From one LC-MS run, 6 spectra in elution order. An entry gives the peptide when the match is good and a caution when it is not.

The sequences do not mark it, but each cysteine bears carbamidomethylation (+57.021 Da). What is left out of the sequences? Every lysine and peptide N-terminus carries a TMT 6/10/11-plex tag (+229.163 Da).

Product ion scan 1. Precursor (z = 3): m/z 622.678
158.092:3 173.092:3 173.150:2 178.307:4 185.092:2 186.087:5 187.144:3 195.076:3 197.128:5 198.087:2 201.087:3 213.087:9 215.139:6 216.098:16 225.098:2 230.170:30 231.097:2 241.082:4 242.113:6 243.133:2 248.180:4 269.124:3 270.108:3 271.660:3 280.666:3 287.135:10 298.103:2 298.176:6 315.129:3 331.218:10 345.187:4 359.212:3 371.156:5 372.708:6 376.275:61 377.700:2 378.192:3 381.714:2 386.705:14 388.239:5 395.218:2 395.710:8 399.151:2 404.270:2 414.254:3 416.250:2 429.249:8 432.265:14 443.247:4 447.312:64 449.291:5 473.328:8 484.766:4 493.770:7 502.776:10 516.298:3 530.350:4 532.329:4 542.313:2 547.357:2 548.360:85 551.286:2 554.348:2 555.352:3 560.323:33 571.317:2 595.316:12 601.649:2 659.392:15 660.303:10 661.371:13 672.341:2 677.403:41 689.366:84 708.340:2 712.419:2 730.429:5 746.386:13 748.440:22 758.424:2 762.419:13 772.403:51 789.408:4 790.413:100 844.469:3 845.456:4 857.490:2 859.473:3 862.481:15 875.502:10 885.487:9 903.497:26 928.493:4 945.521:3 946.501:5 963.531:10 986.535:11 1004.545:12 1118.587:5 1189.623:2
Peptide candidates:
1. TTQETITNAETAK, probability 99%
Peak annotations: 376.275 y1, 447.312 y2, 548.360 y3, 677.403 y4, 748.440 y5, 862.481 y6, 963.531 y7, 331.218 b1, 432.265 b2, 560.323 b3, 689.366 b4, 790.413 b5, 903.497 b6, 1004.545 b7, 1118.587 b8, 1189.623 b9, 530.350 y3-H2O, 659.392 y4-H2O, 730.429 y5-H2O, 844.469 y6-H2O, 845.456 y6-NH3, 945.521 y7-H2O, 946.501 y7-NH3, 414.254 b2-H2O, 542.313 b3-H2O, 672.341 b4-NH3, 772.403 b5-H2O, 885.487 b6-H2O, 986.535 b7-H2O, 404.270 a2, 532.329 a3, 661.371 a4, 762.419 a5, 875.502 a6, 158.092 int NA-CO, 173.092 int TA, 186.087 int NA, 187.144 int TI-CO, 197.128 int TI-H2O, 198.087 int TN-H2O, 201.087 int AE, 213.087 int ET-H2O, 215.139 int TI, 216.098 int TN, 231.097 int ET, 269.124 int TNA-H2O, 287.135 int TNA, 315.129 int NAE, 230.170 tag ion

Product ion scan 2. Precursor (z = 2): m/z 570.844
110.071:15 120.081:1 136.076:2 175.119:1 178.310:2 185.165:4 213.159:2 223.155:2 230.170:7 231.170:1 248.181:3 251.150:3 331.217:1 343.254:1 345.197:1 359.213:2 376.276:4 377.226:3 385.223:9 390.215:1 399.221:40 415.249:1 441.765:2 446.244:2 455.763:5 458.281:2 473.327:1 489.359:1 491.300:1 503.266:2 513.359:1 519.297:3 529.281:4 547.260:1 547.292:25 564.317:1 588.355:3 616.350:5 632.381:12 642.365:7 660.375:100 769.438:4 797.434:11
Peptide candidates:
1. ESTLHLVL, probability 98%
Peak annotations: 231.170 y2, 359.213 b1, 446.244 b2, 547.292 b3, 660.375 b4, 797.434 b5, 399.221 b5²⁺, 455.763 b6²⁺, 213.159 y2-H2O, 529.281 b3-H2O, 642.365 b4-H2O, 390.215 b5-H2O²⁺, 331.217 a1, 519.297 a3, 632.381 a4, 769.438 a5, 223.155 int LH-CO, 251.150 int LH, 110.071 immonium H, 230.170 tag ion

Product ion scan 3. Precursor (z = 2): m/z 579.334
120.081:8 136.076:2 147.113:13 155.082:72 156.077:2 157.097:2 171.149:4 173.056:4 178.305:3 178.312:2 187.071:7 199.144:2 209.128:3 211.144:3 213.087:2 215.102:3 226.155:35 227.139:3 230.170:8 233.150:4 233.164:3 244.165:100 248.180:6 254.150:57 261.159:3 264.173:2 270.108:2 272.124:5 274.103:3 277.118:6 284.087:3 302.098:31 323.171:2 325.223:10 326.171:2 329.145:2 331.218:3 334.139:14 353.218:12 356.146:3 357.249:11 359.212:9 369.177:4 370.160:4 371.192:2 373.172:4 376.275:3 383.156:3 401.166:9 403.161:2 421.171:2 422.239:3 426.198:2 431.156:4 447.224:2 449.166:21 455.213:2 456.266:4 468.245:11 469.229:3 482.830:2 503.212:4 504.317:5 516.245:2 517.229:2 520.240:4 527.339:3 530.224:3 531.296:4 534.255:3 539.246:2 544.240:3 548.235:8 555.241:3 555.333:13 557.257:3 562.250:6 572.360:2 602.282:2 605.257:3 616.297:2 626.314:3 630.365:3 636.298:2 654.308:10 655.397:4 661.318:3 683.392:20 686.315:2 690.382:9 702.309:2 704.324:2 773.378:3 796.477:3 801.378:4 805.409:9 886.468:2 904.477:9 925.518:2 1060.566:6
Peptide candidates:
1. EPVQLETL, probability 60%
Peak annotations: 233.150 y2, 359.212 b1, 456.266 b2, 555.333 b3, 683.392 b4, 796.477 b5, 925.518 b6, 331.218 a1, 527.339 a3, 655.397 a4, 230.170 tag ion

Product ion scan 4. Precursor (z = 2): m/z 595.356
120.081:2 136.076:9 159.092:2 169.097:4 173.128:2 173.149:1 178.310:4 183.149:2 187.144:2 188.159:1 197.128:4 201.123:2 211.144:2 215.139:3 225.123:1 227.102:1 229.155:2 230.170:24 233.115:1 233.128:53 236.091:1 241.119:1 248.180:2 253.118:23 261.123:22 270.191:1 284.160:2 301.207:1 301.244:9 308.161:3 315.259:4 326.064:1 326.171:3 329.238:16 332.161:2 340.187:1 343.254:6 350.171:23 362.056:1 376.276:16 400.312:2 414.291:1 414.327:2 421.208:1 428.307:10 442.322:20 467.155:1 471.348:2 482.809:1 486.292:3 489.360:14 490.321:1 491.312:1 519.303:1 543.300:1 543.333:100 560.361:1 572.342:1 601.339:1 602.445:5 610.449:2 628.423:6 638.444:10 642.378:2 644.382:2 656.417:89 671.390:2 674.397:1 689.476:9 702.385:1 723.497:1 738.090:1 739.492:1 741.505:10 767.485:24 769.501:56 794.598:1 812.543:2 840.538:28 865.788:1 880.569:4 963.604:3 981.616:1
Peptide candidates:
1. VVDLLAPYA, probability 99%
Peak annotations: 253.118 y2, 350.171 y3, 421.208 y4, 329.238 b1, 428.307 b2, 543.333 b3, 656.417 b4, 769.501 b5, 840.538 b6, 332.161 y3-H2O, 301.244 a1, 400.312 a2, 628.423 a4, 741.505 a5, 812.543 a6, 169.097 int AP, 233.128 int PY-CO, 261.123 int PY, 136.076 immonium Y, 230.170 tag ion

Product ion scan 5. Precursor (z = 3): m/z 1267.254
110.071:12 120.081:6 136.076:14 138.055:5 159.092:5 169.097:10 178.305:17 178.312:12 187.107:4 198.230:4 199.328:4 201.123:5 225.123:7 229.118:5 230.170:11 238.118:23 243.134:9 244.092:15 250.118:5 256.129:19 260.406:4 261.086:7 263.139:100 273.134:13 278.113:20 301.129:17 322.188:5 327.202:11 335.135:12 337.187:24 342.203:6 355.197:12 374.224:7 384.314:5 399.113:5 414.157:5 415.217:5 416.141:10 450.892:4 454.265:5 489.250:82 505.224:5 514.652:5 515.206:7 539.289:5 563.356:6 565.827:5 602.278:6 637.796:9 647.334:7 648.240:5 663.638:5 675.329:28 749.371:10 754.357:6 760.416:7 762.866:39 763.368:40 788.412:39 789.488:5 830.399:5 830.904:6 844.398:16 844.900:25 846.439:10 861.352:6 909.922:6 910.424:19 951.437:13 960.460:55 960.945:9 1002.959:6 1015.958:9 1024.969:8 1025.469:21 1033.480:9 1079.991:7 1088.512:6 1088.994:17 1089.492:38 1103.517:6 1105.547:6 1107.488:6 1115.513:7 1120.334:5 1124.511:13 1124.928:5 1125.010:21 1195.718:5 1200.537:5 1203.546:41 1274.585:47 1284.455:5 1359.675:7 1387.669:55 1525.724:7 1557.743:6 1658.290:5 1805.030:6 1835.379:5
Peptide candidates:
1. GSDWLGDQDAIHYMTEQAPASVVELENYGMPF, probability 99%
Peak annotations: 263.139 y2, 374.224 b2, 489.250 b3, 675.329 b4, 788.412 b5, 960.460 b7, 1088.512 b8, 1203.546 b9, 1274.585 b10, 1387.669 b11, 762.866 b12²⁺, 844.398 b13²⁺, 909.922 b14²⁺, 1024.969 b16²⁺, 1088.994 b17²⁺, 1124.511 b18²⁺, 754.357 b12-NH3²⁺, 951.437 b15-H2O²⁺, 1015.958 b16-H2O²⁺, 1079.991 b17-H2O²⁺, 1115.513 b18-H2O²⁺, 647.334 a4, 760.416 a5, 1359.675 a11, 169.097 int AP, 187.107 int SV, 201.123 int VE-CO, 225.123 int EL-H2O, 229.118 int VE, 238.118 int PAS-H2O, 243.134 int EL, 244.092 int DQ, 250.118 int NY-CO, 256.129 int PAS, 273.134 int HY-CO, 278.113 int NY, 301.129 int HY, 322.188 int AIH, 335.135 int NYG, 342.203 int VEL, 355.197 int PASV, 415.217 int SVVE, 416.141 int GDQD, 454.265 int PASVV, 110.071 immonium H, 120.081 immonium F, 136.076 immonium Y, 159.092 immonium W, 230.170 tag ion, 763.368 b12²⁺+i, 844.900 b13²⁺+i, 1089.492 b17²⁺+i, 1125.010 b18²⁺+i

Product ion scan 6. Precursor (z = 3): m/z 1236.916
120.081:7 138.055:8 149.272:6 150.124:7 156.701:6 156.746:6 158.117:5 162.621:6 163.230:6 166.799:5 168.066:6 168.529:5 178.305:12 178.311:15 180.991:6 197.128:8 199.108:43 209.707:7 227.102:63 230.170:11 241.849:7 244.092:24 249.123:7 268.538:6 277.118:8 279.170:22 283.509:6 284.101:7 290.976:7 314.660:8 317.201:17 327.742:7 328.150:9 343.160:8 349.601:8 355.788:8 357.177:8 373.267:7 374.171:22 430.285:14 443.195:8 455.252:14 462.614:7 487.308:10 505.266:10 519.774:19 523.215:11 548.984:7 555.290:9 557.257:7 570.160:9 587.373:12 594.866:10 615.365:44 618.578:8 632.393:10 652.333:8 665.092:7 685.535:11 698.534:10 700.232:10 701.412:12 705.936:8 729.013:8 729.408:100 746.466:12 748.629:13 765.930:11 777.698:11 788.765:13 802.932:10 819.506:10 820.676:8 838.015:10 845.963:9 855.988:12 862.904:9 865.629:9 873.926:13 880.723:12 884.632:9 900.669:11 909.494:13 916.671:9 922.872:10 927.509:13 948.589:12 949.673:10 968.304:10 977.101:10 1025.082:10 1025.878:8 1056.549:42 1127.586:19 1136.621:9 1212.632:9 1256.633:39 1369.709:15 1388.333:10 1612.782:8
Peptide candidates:
1. SLGQNPTEAELQDMINEVDADGNGTIDFPEFL, probability 90%
Peak annotations: 279.170 y2, 505.266 y4, 652.333 y5, 317.201 b1, 430.285 b2, 487.308 b3, 615.365 b4, 729.408 b5, 927.509 b7, 1056.549 b8, 1127.586 b9, 1256.633 b10, 1369.709 b11, 909.494 b7-H2O, 587.373 a4, 701.412 a5, 244.092 int ADG, 328.150 int PTE, 343.160 int NEV, 357.177 int LQD, 374.171 int FPE, 120.081 immonium F, 230.170 tag ion

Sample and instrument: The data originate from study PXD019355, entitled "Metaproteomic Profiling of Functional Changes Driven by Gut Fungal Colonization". Sampled organism(s): Mus musculus. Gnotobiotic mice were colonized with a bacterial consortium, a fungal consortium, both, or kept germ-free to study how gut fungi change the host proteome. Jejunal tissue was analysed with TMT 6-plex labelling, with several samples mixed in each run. Experimental condition: material: jejunal tissue. Proteins were subjected to digestion with trypsin. Fragmentation: HCD; instrument: Orbitrap Fusion Lumos.